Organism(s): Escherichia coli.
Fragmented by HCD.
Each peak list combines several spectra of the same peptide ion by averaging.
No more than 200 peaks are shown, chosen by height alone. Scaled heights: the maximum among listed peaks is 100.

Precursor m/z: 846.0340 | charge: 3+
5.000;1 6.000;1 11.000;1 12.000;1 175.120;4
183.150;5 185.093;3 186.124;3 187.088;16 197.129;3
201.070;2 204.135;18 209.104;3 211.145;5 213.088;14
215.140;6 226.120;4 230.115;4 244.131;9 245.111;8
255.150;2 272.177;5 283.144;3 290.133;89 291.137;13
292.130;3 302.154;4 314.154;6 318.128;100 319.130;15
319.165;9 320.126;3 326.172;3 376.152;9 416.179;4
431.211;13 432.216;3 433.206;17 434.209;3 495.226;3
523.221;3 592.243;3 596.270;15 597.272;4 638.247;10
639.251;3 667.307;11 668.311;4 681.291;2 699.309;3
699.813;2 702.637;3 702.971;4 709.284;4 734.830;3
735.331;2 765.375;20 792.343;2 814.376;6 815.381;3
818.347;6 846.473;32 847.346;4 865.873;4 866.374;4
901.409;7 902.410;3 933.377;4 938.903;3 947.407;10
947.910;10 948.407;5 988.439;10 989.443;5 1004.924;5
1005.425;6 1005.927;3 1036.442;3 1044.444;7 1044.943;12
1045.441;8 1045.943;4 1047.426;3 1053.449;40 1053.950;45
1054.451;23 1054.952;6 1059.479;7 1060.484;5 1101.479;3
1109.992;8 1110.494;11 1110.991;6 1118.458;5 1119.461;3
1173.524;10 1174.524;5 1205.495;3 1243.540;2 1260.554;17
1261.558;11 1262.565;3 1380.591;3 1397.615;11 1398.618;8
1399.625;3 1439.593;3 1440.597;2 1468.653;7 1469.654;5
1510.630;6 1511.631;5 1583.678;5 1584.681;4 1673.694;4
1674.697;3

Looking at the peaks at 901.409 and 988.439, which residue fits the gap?
Observed 87.030, residue mass 87.032, matched to serine (S).

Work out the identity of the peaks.
| m/z | ion |
|---|---|
| 183.15 | int(LP-28) |
| 185.09 | int(PD-28) |
| 186.12 | y2-18 |
| 204.14 | y2 |
| 209.10 | int(AH) |
| 211.15 | int(LP) |
| 213.09 | int(PD) |
| 290.13 | a2 |
| 291.14 | a2 13C |
| 318.13 | b2 |
| 319.13 | b2 13C |
| 319.17 | y3 |
| 326.17 | int(LPD) |
| 376.15 | int(PDY) |
| 416.18 | y4-17 |
| 431.21 | b3 |
| 432.22 | b3 13C |
| 433.21 | y4 |
| 434.21 | y4 13C |
| 523.22 | int(PDYF) |
| 596.27 | y5 |
| 597.27 | y5 13C |
| 638.25 | int(PDYFD) |
| 639.25 | int(PDYFD) 13C |
| 667.31 | y6 |
| 668.31 | y6 13C |
| 699.31 | y13^2 |
| 699.81 | y13^2 13C |
| 702.64 | y19^3 |
| 702.97 | y19^3 13C |
| 709.28 | int(PDYFDA) |
| 734.83 | y14^2 |
| 735.33 | y14^2 13C |
| 792.34 | y15^2 |
| 814.38 | y7 |
| 815.38 | y7 13C |
| 818.35 | b14^2 |
| 865.87 | y16^2 |
| 866.37 | y16^2 13C |
| 901.41 | y8 |
| 902.41 | y8 13C |
| 938.90 | y17-17^2 |
| 947.41 | y17^2 |
| 947.91 | y17^2 13C |
| 948.41 | y17^2 13C2 |
| 988.44 | y9 |
| 989.44 | y9 13C |
| 1004.92 | y18^2 |
| 1005.43 | y18^2 13C |
| 1005.93 | y18^2 13C2 |
| 1044.44 | y19-18^2 |
| 1044.94 | y19-17^2 |
| 1045.44 | y19-17^2 13C |
| 1045.94 | y19-17^2 13C2 |
| 1053.45 | y19^2 |
| 1053.95 | y19^2 13C |
| 1054.45 | y19^2 13C2 |
| 1054.95 | y19^2 13C3 |
| 1059.48 | y10 |
| 1060.48 | y10 13C |
| 1101.48 | y20-17^2 |
| 1109.99 | y20^2 |
| 1110.49 | y20^2 13C |
| 1110.99 | y20^2 13C2 |
| 1173.52 | y11 |
| 1174.52 | y11 13C |
| 1260.55 | y12 |
| 1261.56 | y12 13C |
| 1262.57 | y12 13C2 |
| 1380.59 | y13-17 |
| 1397.62 | y13 |
| 1398.62 | y13 13C |
| 1399.63 | y13 13C2 |
| 1468.65 | y14 |
| 1469.65 | y14 13C |
| 1583.68 | y15 |
| 1584.68 | y15 13C |

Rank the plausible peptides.
#1 MWLPDYFDAHSNASSFAYNDGK | very strong, 99%